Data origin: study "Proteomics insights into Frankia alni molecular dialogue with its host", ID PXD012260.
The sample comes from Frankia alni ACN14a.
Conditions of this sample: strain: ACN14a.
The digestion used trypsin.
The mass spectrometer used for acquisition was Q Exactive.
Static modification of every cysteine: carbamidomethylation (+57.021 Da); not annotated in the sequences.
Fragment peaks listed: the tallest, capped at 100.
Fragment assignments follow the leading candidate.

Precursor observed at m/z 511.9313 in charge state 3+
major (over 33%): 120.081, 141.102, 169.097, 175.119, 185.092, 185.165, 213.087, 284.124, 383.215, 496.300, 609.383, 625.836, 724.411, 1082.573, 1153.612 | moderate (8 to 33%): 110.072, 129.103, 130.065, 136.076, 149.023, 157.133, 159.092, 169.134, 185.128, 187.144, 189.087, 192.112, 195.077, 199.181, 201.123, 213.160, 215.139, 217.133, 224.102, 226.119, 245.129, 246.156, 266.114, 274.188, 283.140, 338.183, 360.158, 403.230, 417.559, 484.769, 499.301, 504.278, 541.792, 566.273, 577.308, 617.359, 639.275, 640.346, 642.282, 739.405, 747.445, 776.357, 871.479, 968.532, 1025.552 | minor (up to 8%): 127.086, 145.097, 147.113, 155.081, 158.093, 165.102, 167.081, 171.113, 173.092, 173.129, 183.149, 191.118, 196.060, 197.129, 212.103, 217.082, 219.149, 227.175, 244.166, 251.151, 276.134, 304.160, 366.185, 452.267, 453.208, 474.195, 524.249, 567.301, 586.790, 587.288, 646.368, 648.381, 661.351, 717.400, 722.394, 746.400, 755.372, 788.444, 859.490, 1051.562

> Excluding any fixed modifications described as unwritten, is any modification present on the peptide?
None to report.

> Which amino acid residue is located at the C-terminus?
R = arginine.

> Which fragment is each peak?
175.119 is y(1) +R; 246.156 is y(2) +A; 383.215 is y(3) +H; 192.112 is y(3)^2; 496.300 is y(4) +I; 609.383 is y(5) +L; 724.411 is y(6) +D; 871.479 is y(7) +F; 968.532 is y(8) +P; 484.769 is y(8)^2; 1025.552 is y(9) +G; 1082.573 is y(10) +G; 541.792 is y(10)^2; 1153.612 is y(11) +A; 577.308 is y(11)^2; 625.836 is y(12)^2 +P; 417.559 is y(12)^3; 661.351 is y(13)^2 +A; 213.087 is b(2) +DP; 284.124 is b(3) +A; 158.093 is y(1)-NH3; 366.185 is y(3)-NH3; 504.278 is y(9)-H2O^2; 195.077 is b(2)-H2O; 266.114 is b(3)-H2O; 185.092 is a(2); 127.086 is internal GP-CO; 141.102 is internal PA-CO; 155.081 is internal GP; 169.097 is internal PA; 199.181 is internal LI-CO; 212.103 is internal GGP; 217.133 is internal PF-CO; 226.119 is internal PAG; 227.175 is internal LI; 245.129 is internal PF; 251.151 is internal IH; 283.140 is internal PAGG; 360.158 is internal PFD; 110.072 is immonium H; 120.081 is immonium F

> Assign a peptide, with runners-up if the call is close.
DPAPAGGPFDLIHAR (0.99)